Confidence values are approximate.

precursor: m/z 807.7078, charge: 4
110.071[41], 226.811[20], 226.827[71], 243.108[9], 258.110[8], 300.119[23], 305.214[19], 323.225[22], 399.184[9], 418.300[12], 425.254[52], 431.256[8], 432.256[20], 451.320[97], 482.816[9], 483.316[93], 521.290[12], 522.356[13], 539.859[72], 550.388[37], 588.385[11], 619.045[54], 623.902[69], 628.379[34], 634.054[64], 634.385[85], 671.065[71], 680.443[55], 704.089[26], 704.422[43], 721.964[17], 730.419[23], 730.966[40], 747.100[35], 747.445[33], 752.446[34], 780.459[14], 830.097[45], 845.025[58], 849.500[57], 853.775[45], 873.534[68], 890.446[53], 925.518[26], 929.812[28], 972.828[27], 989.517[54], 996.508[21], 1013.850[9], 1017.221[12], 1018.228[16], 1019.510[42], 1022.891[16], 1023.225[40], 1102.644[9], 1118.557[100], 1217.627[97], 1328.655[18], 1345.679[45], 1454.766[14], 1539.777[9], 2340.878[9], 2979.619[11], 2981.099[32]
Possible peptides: {"[TMTpro]-LK[TMTpro]DLPAITLDGHQVEVC[Carbamidomethyl]ANIGTVR": 0.99}
Modified residues: a TMTpro tag on the N-terminus, a TMTpro tag on K2 and carbamidomethylation on C17
Precursor mass error: +0.9 ppm
Matched intensity: 51%
Bond coverage: 16 of 23
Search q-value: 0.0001
Observed mass: 3226.802 Da
Order not shown by the fragments: K2-D3, L9-D10, A18-I20, G21-R24
Interpreted peaks: 110.071: H immonium, 305.214: cleaved tag, 418.300: b(1), 432.256: y(4), 483.316: b(3)²⁺, 539.859: b(4)²⁺, 588.385: b(5)²⁺, 623.902: b(6)²⁺, 628.379: b(12)³⁺, 671.065: b(13)³⁺, 680.443: b(7)²⁺, 704.089: b(14)³⁺, 704.422: b(14)³⁺ M+1, 721.964: b(8)-H2O²⁺, 730.419: y(7), 730.966: b(8)²⁺, 747.100: b(15)³⁺, 845.025: b(10)²⁺, 873.534: b(11)²⁺, 890.446: y(8), 989.517: y(9), 1118.557: y(10), 1217.627: y(11), 1328.655: y(12)-NH3, 1345.679: y(12), 1539.777: y(14)

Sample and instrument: The proteins had been digested by trypsin. Instrument of acquisition: Orbitrap Fusion Lumos.